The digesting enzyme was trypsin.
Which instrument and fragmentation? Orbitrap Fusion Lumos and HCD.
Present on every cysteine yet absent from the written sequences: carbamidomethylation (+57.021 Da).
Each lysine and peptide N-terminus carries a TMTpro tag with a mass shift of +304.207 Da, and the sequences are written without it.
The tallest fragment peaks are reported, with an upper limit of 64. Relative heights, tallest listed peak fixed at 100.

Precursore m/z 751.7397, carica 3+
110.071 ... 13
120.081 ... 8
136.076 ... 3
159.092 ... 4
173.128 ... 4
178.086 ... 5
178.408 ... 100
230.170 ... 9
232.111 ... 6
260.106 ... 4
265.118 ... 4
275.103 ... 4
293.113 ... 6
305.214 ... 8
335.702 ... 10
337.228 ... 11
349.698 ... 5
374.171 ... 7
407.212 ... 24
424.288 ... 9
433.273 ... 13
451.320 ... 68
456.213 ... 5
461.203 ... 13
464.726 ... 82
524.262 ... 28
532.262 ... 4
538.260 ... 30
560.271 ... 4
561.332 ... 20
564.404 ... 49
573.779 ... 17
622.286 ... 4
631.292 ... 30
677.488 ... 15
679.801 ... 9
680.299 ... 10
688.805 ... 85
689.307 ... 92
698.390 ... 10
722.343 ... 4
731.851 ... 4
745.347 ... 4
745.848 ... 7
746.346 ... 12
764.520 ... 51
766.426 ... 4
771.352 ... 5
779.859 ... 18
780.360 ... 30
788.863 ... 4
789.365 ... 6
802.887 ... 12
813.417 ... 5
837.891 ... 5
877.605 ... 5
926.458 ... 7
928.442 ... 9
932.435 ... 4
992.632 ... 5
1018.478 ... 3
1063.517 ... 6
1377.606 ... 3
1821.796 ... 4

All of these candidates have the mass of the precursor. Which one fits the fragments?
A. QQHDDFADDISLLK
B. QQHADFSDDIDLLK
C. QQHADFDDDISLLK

A

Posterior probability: 0.99
Marked peaks:
110.071  H immonium
120.081  F immonium
305.214  whole tag
349.698  b3²⁺
407.212  b4²⁺
433.273  b1
451.320  y1
456.213  b5-NH3²⁺
464.726  b5²⁺
538.260  b6²⁺
561.332  b2
564.404  y2
573.779  b7²⁺
622.286  b8-H2O²⁺
631.292  b8²⁺
677.488  y3
679.801  b9-H2O²⁺
680.299  b9-NH3²⁺
688.805  b9²⁺
689.307  b9²⁺ M+1
698.390  b3
745.347  b10²⁺
745.848  b10²⁺ M+1
746.346  b10²⁺ M+2
764.520  y4
779.859  b11-H2O²⁺
780.360  b11-H2O²⁺ M+1
788.863  b11²⁺
789.365  b11²⁺ M+1
813.417  b4
877.605  y5
928.442  b5
992.632  y6